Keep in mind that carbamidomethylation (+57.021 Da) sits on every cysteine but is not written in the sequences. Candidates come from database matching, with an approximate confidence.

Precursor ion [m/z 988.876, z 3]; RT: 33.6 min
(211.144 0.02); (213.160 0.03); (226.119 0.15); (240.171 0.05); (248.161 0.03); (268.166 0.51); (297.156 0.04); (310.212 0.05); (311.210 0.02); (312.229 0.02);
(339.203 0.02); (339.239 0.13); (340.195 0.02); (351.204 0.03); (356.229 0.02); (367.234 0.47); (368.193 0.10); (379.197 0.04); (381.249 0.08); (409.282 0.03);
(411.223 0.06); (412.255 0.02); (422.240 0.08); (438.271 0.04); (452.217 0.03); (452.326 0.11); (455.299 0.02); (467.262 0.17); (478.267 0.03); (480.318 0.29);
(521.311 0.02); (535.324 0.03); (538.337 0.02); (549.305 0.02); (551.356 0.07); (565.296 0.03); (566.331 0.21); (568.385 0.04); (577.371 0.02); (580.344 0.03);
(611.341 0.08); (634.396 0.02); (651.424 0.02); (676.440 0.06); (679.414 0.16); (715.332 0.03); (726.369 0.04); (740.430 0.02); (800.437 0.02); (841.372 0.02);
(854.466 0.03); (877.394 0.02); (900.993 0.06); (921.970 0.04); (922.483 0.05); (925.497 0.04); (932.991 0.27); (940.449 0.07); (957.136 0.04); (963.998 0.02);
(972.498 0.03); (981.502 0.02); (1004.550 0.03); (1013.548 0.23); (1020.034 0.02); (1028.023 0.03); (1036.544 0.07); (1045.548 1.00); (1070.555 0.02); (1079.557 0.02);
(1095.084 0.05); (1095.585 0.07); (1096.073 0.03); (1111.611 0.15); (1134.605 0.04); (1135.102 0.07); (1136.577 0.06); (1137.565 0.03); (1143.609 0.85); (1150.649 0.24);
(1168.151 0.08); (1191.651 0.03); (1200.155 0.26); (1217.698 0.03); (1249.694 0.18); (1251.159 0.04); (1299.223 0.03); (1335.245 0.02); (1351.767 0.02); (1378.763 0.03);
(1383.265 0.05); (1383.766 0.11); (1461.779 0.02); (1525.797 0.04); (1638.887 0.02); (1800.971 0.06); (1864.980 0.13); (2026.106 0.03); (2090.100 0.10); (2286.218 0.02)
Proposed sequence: AQPAVVLPVPQPEIM(+15.99)EVPKAKDTVYTK
Probability: 99%
Elemental formula: C135H222N32O40S; Calculated monoisotopic mass: 2963.6042 Da; Share of listed intensity explained: 79%; Bond coverage: 19 of 26; Organism: Homo sapiens; Precursor neutral mass: 2963.606 Da; Order taken from the database: A1-Q2, P10-Q11, P12-E13, E16-V17, P18-K19, T23-V24, T26-K27
Peak annotations:
* 1045.548 = y18^2
* 1143.609 = y20^2
* 268.166 = PAV internal
* 367.234 = PAVV internal
* 480.318 = PAVVL internal
* 932.991 = y16^2
* 1200.155 = y21^2
* 1150.649 = y10
* 1013.548 = y18-64^2
* 566.331 = b6
* 467.262 = b5
* 679.414 = b7
* 226.119 = QP internal
* 1111.611 = b21-17^2
* 1864.980 = y16
* 1383.766 = y25^2 13C
* 368.193 = b4
* 2090.100 = y18
* 422.240 = PVPQ internal
* 611.341 = y5
* 1168.151 = y21-64^2
* 1095.585 = y19^2 13C
* 1036.544 = y18-18^2
* 1135.102 = y20-17^2
* 411.223 = y3
* 900.993 = y16-64^2
* 1800.971 = y16-64
* 1383.265 = y25^2
* 310.212 = VLP internal
* 1095.084 = y19^2
* 1134.605 = y20-18^2
* 297.156 = b3
* 1525.797 = y13
* 726.369 = y6
* 925.497 = y8
* 1299.223 = y23^2
* 565.296 = PQPEI internal
* 854.466 = y7
* 409.282 = VVLP internal
* 1378.763 = y12
* 213.160 = VL internal
* 715.332 = PEIM(+15.99)EV internal
* 248.161 = y2
* 1191.651 = y21-17^2
* 452.217 = PQPE internal
* 651.424 = a7
* 211.144 = LP internal
* 2286.218 = y20
* 538.337 = a6
* 577.371 = PAVVLP internal
* 549.305 = b6-17
* 1638.887 = y14
* 312.229 = VVL internal

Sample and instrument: Sample source (organism): Homo sapiens. The study asks whether peptides from dietary cow's milk proteins pass into human breast milk. Breast milk from mothers drinking a cup of bovine milk daily was compared, in blinded assays, with milk from mothers on a strict dairy-free diet, using LC-MS/MS peptide identification alongside Western blot and ELISA. Sample conditions: material: breast milk. The fragmentation method was HCD.